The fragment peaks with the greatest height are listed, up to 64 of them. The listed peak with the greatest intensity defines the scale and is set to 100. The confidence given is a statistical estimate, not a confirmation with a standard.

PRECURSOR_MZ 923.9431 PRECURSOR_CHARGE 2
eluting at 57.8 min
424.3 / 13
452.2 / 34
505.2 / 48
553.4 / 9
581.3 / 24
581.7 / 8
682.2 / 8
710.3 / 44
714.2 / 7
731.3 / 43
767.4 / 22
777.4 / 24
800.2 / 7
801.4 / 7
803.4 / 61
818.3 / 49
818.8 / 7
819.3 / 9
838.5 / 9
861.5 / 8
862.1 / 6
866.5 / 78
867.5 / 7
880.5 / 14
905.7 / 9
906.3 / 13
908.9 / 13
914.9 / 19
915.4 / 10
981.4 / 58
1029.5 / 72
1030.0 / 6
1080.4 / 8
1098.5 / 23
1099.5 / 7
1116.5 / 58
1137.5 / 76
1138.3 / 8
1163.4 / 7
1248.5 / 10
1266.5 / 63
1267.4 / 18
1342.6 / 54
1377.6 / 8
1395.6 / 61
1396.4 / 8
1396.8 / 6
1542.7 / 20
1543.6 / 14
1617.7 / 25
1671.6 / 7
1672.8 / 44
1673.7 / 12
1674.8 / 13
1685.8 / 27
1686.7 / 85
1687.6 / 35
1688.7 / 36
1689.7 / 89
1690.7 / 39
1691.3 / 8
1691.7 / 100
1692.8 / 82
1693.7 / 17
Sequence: (+304.21)-FEEGVYSPESNER
Est. probability: 0.99
Mods: a TMTpro tag on the N-terminus
Precursor error: +0.6 ppm
Explained intensity: 56%
Bond coverage: 9 of 12
Protein: Mycothiol-dependent maleylpyruvate isomerase metal-binding domain-containing protein (KY5_3651c, A0A291QAF0)
Position in protein: 67-79
Protein's organism: Streptomyces formicae
Observed mass: 1845.872 Da
Assigned peaks: b5+ = 866.5; y10+ = 1137.5; b6+ = 1029.5; y11+ = 1266.5; y12+ = 1395.6; b7+ = 1116.5; y8+ = 981.4; b9+ = 1342.6; y7+ = 818.3; y4+ = 505.2; b12+ = 1672.8; b3+ = 710.3; y6+ = 731.3; b1+ = 452.2; b2+ = 581.3; b7-H2O+ = 1098.5; b4+ = 767.4; precursor-H2O++ = 914.9; y11+ 13C = 1267.4; a1+ = 424.3; b12+ 13C = 1673.7; y11-H2O+ = 1248.5; a5+ = 838.5; a2+ = 553.4; y12-H2O+ = 1377.6; y12+ 13C = 1396.4; a3+ = 682.2; y10+ 13C = 1138.3; y9+ = 1080.4; b5+ 13C = 867.5; y7-H2O+ = 800.2; y6-NH3+ = 714.2; b7-H2O+ 13C = 1099.5

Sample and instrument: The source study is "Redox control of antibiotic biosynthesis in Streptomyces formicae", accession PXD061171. The analysed material came from Streptomyces formicae. The sample: material: whole-cell biomass; medium: SFM agar; time: 5 days growth. The peptides come from proteins digested with trypsin. The instrument was Orbitrap Eclipse, and the fragmentation method was CID. The fragment scans are low resolution (about ±0.5 m/z).